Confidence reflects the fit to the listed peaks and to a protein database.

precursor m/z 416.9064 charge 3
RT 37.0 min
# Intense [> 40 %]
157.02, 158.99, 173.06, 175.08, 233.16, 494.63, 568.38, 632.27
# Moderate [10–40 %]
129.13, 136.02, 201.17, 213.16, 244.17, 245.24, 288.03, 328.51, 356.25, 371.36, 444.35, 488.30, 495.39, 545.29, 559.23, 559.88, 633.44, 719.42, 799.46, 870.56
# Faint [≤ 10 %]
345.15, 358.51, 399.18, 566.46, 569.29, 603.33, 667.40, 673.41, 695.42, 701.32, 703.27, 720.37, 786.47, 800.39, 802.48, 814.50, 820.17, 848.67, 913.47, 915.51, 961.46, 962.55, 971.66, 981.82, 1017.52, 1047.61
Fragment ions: 175.08 -> y1; 288.03 -> y2; 201.17 -> y3++; 488.30 -> y4; 603.33 -> y5; 444.35 -> y8++; 494.63 -> y9++; 568.38 -> y10++; 961.46 -> b9; 157.02 -> y1-H2O; 371.36 -> y6-H2O++; 799.46 -> y7-NH3; 233.16 -> a2; 800.39 -> y7-NH3 isotope
Interpretation: LFTAGRDSIIR (0.99)
Elemental formula: C55H93N17O16; Theoretical neutral mass: 1247.6986 Da; Matched intensity: 43%; Cleavages seen: 8 of 10; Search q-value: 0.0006; Protein: WD repeat-containing protein 48 (Wdr48, Q8BH57); Organism: Mus musculus; Observed mass: 1247.697 Da; Residues whose order the peaks leave open: A4-R6

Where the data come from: This one is from Mus musculus. Sample conditions: strain: Swiss; material: brain synaptic membrane fraction; time: postnatal day 15. The proteins were cleaved with trypsin. MS instrument: Orbitrap Fusion | fragmentation: HCD. The fragment scans are low resolution (about ±0.5 m/z).